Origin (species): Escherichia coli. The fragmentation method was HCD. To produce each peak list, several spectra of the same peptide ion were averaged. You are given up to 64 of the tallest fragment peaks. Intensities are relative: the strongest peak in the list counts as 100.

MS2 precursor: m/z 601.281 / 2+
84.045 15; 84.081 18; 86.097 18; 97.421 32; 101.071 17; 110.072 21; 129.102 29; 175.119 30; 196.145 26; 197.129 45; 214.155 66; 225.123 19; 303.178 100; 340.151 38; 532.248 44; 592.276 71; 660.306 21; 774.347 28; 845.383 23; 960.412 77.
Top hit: QIDANQGGN(deam)QR
How sure: confident, 99%
Mods: deamidation on N9 | Molecular formula: C46H76N18O20 | Calculated mass: 1200.5483 Da | Taxon: Escherichia coli | Order taken from the database: Q1-I2, G7-N9
Fragment matches: 84.045 is immonium Q-NH3, 86.097 is immonium L/I, 101.071 is a(1), 175.119 is y(1), 214.155 is a(2), 225.123 is b(2)-NH3, 303.178 is y(2), 340.151 is b(3)-NH3, 532.248 is y(5), 592.276 is precursor-H2O(2+), 660.306 is y(6), 774.347 is y(7), 845.383 is y(8), 960.412 is y(9)